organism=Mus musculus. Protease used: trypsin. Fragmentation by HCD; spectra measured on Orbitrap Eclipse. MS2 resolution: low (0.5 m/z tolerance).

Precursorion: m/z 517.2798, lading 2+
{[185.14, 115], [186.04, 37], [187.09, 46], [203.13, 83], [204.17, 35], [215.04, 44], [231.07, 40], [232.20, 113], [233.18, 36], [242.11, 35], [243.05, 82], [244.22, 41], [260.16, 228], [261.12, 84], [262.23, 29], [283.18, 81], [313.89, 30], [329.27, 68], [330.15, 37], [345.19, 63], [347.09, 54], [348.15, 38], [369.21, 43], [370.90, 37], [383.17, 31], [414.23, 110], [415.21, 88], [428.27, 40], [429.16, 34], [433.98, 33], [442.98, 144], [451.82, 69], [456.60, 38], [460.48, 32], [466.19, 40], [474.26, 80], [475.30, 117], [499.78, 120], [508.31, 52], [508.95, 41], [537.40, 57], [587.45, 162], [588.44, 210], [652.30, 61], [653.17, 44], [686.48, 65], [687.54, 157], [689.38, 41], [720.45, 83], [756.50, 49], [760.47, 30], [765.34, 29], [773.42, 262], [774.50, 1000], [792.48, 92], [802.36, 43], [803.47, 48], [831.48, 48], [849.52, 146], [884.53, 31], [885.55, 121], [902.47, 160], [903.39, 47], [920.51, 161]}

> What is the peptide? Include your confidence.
{"QDTTIQSLK": 0.95}

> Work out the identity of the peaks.
y2: 260.16
y3-H2O: 329.27
b3: 345.19
b4-H2O: 428.27
y4: 475.30
y5: 588.44
b6: 687.54
y6: 689.38
b7-H2O: 756.50
y7-NH3: 773.42
b7: 774.50

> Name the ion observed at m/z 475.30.
m/z 475.30 represents y4, namely the last 4 residues (QSLK), charge 1+.

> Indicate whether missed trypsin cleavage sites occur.
No, none.

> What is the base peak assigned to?
The signal at m/z 774.50 is annotated b7: the first 7 residues (QDTTIQS), charge 1+.

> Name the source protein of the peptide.
Myomegalin (Pde4dip, Q80YT7), residues 279 to 287.